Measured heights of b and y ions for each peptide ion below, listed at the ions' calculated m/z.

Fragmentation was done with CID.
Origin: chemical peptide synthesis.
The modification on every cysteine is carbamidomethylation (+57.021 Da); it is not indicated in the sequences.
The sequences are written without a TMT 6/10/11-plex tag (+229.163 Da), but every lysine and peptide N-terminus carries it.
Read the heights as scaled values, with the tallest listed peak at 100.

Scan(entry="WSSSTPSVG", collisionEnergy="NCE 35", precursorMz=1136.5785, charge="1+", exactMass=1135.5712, mzs=[416.2495, 503.2816, 590.3136, 677.3456, 778.3933, 875.4460, 962.4781, 1061.5465], intensities=[10, 11, 14, 32, 100, 1, 26, 51], ion=["b1", "b2", "b3", "b4", "b5", "b6", "b7", "b8"])

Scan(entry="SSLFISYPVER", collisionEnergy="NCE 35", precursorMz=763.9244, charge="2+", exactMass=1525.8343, mzs=[304.1616, 317.2022, 375.6927, 403.2299, 404.2343, 500.2827, 505.7689, 517.3184, 663.3461, 664.3867, 750.3781, 777.4708, 863.4622, 864.5028, 1010.5306, 1027.5662, 1123.6146, 1124.6189, 1210.6466, 1223.6874, 1352.7300], intensities=[2, 19, 1, 3, 34, 43, 5, 53, 32, 96, 62, 52, 58, 72, 100, 45, 27, 13, 40, 14, 45], ion=["y2", "b1", "y6++", "y3", "b2", "y4", "y8++", "b3", "y5", "b4", "y6", "b5", "y7", "b6", "y8", "b7", "y9", "b8", "y10", "b9", "b10"])

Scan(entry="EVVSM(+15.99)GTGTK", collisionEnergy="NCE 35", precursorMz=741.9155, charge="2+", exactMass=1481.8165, mzs=[359.2128, 376.2757, 458.2812, 534.3448, 557.3496, 644.3817, 692.4140, 926.4814, 1025.5498, 1124.6183], intensities=[75, 25, 100, 25, 100, 50, 75, 75, 50, 25], ion=["b1", "y1", "b2", "y3", "b3", "b4", "y5", "y7", "y8", "y9"])

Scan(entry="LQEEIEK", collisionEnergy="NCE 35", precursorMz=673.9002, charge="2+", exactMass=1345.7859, mzs=[343.2543, 376.2757, 471.3128, 502.7767, 505.3183, 600.3555, 618.4024, 729.3980, 747.4450, 842.4821, 876.4876, 971.5247, 1004.5461], intensities=[75, 100, 52, 3, 55, 70, 77, 84, 66, 42, 55, 85, 85], ion=["b1", "y1", "b2", "y6++", "y2", "b3", "y3", "b4", "y4", "b5", "y5", "b6", "y6"])

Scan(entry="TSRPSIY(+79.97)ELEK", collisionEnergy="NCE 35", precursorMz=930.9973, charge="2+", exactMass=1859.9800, mzs=[331.2179, 376.2757, 418.2499, 436.2636, 495.7410, 505.3183, 552.2830, 557.7784, 574.3510, 618.4024, 622.2997, 644.3254, 671.4038, 678.8417, 722.3759, 743.3630, 747.4450, 758.4358, 765.8920, 871.5199, 990.4747, 1103.5587, 1114.5496, 1190.5907, 1243.5922, 1287.6436, 1356.6761, 1443.7446, 1485.7188], intensities=[10, 89, 11, 1, 2, 20, 3, 14, 67, 40, 3, 11, 3, 4, 12, 11, 29, 11, 22, 22, 17, 17, 11, 18, 28, 100, 10, 2, 56], ion=["b1", "y1", "b2", "b6++", "y5++", "y2", "y6++", "b7++", "b3", "y3", "b8++", "y8++", "b4", "b9++", "y9++", "b10++", "y4", "b5", "y10++", "b6", "y5", "y6", "b7", "y7", "b8", "y8", "b9", "y9", "b10"])

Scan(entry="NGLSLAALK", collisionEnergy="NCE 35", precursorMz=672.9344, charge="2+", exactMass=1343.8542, mzs=[316.2206, 344.2131, 376.2757, 401.2346, 489.3598, 514.3187, 560.3969, 601.3507, 631.4340, 714.4348, 744.5181, 785.4719, 831.5501, 856.5090, 944.6342, 969.5930, 1001.6556], intensities=[9, 28, 84, 43, 61, 77, 81, 64, 96, 54, 43, 76, 100, 76, 17, 46, 38], ion=["y4++", "b1", "y1", "b2", "y2", "b3", "y3", "b4", "y4", "b5", "y5", "b6", "y6", "b7", "y7", "b8", "y8"])

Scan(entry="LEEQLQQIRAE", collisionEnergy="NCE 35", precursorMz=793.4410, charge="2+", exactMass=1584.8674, mzs=[343.2543, 375.1987, 472.2969, 488.2827, 557.7962, 601.3395, 616.3413, 622.3175, 684.3959, 719.9144, 729.3980, 744.3999, 842.4821, 857.4839, 970.5406, 985.5425, 1098.5992, 1114.5851, 1211.6833, 1243.6277], intensities=[18, 8, 31, 8, 2, 33, 11, 1, 100, 37, 76, 20, 32, 17, 35, 30, 27, 30, 12, 28], ion=["b1", "y3", "b2", "y4", "y9++", "b3", "y5", "y10++", "b9++", "b10++", "b4", "y6", "b5", "y7", "b6", "y8", "b7", "y9", "b8", "y10"])

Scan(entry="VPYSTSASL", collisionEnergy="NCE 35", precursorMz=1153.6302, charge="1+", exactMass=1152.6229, mzs=[329.2386, 478.2508, 565.2828, 589.3547, 676.3867, 728.3461, 777.4344, 825.3989, 864.4664, 935.5035, 1022.5356], intensities=[7, 2, 3, 23, 20, 1, 19, 100, 31, 54, 57], ion=["b1", "y5", "y6", "b3", "b4", "y7", "b5", "y8", "b6", "b7", "b8"])

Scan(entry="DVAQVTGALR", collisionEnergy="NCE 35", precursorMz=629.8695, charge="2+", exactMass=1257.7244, mzs=[259.1583, 288.2030, 345.1971, 359.2401, 372.7218, 416.2616, 444.2656, 515.3027, 517.3093, 616.3777, 643.3613, 742.4297, 744.4363, 815.4734, 843.4774, 900.4988, 914.5418, 971.5359, 1084.6200], intensities=[1, 4, 95, 9, 1, 32, 41, 44, 27, 25, 76, 56, 30, 88, 30, 25, 100, 79, 48], ion=["y5++", "y2", "b1", "y3", "y7++", "y4", "b2", "b3", "y5", "y6", "b4", "b5", "y7", "y8", "b6", "b7", "y9", "b8", "b9"])

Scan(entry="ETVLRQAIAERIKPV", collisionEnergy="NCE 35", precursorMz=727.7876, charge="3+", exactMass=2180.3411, mzs=[343.2441, 359.2128, 414.7607, 421.2947, 460.2605, 478.7899, 485.8160, 514.3085, 521.3345, 559.3289, 570.8505, 572.3969, 577.8766, 606.3691, 613.3951, 670.8904, 672.4130, 677.4244, 685.4810, 748.9410, 755.4750, 805.4830, 812.0170, 828.5141, 841.5821, 861.5512, 912.0751, 956.5726, 970.6247, 984.1119, 1027.6097, 1041.6617, 1140.6938, 1154.7458, 1211.7310, 1225.7830, 1340.7736, 1353.8416], intensities=[16, 26, 47, 58, 16, 11, 11, 32, 11, 37, 37, 42, 21, 42, 32, 100, 47, 89, 74, 42, 16, 26, 32, 16, 42, 26, 74, 16, 16, 37, 16, 16, 11, 11, 5, 11, 32, 16], ion=["y4++", "b1", "b5++", "y5++", "b2", "b6++", "y6++", "b7++", "y7++", "b3", "b8++", "y3", "y8++", "b9++", "y9++", "b10++", "b4", "y10++", "y4", "b11++", "y11++", "b12++", "y12++", "b5", "y5", "y13++", "y14++", "b6", "y6", "b13++", "b7", "y7", "b8", "y8", "b9", "y9", "b10", "y10"])

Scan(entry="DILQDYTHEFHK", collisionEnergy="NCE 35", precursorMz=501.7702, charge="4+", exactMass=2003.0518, mzs=[257.1710, 309.5064, 330.7052, 343.1889, 345.1971, 376.2757, 395.2265, 397.5434, 435.8857, 458.2812, 463.7559, 478.5719, 513.3347, 514.2798, 516.2665, 543.6017, 553.9612, 571.3653, 595.8114, 608.3140, 653.3249, 660.4031, 672.8353, 699.4238, 717.3542, 746.3695, 789.4457, 814.4508], intensities=[5, 3, 14, 5, 4, 14, 5, 18, 13, 53, 20, 17, 5, 29, 2, 5, 2, 44, 22, 2, 100, 4, 12, 8, 16, 4, 1, 11], ion=["y2++", "y5+++", "y3++", "y6+++", "b1", "y1", "y4++", "y7+++", "y8+++", "b2", "y5++", "y9+++", "y2", "y6++", "y10+++", "b11+++", "y11+++", "b3", "y7++", "b8++", "y8++", "y3", "b9++", "b4", "y9++", "b10++", "y4", "b5"])

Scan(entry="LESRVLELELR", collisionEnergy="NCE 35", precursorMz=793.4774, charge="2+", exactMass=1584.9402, mzs=[288.2030, 343.2543, 386.7318, 417.2456, 464.2949, 472.2969, 514.3166, 528.8162, 530.3297, 557.8326, 559.3289, 585.3582, 622.3539, 649.8795, 659.3723, 706.4215, 715.4300, 772.4564, 814.4984, 871.5247, 927.5825, 1027.6259, 1056.6251, 1114.6578, 1169.7091, 1243.7004, 1298.7517, 1411.8358], intensities=[44, 1, 2, 2, 1, 18, 5, 2, 46, 23, 7, 7, 5, 16, 7, 22, 62, 51, 1, 9, 4, 3, 49, 20, 7, 2, 100, 22], ion=["y2", "b1", "y6++", "y3", "b6++", "b2", "y8++", "b7++", "y4", "y9++", "b3", "b8++", "y10++", "b9++", "y5", "b10++", "b4", "y6", "b5", "y7", "b6", "y8", "b7", "y9", "b8", "y10", "b9", "b10"])

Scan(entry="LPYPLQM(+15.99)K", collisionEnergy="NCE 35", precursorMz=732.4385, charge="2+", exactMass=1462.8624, mzs=[343.2543, 431.2569, 561.3149, 603.3704, 700.4232, 861.5065, 1121.6227], intensities=[9, 3, 4, 3, 100, 3, 12], ion=["b1", "y5++", "y7++", "b3", "b4", "y5", "y7"])